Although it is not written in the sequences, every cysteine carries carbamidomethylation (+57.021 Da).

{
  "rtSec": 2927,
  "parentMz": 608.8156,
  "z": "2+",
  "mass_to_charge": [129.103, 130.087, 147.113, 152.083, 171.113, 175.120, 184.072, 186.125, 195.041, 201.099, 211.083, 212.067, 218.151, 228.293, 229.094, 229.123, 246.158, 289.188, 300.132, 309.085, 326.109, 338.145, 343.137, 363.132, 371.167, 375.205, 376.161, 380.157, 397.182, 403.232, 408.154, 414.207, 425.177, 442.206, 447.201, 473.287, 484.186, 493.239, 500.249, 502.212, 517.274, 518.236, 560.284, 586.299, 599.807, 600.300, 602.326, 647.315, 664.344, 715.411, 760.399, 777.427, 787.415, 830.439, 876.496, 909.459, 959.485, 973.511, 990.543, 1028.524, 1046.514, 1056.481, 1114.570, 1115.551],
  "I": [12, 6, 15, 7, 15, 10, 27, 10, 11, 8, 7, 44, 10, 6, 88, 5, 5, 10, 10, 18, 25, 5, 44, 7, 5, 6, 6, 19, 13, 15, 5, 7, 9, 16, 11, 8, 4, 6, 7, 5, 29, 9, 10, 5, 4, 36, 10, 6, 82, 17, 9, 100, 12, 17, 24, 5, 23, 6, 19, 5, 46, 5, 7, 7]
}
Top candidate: (+42.01)-KSEDIENLAR
Posterior probability: 90%
Runners-up: n/a
Modifications: acetylation on the N-terminus
Mass error: +5.8 ppm
Bond coverage: 8 of 9
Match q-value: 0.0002
Assignments: y1 175.120; y2 246.158; y4 473.287; y5 602.326; y6 715.411; y7 830.439; y8 959.485; y9 1046.514; b1 171.113; b4 502.212; parent-H2O²⁺ 599.807; parent-NH3²⁺ 600.300

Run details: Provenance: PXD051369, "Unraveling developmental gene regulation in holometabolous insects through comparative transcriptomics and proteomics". Source species: Bombyx mori. Conditions of this sample: material: whole animal; time: pupa, day 3 post-pupation; stage: pupa. Proteins were digested with trypsin. Which instrument and fragmentation? Orbitrap Exploris 480 and HCD.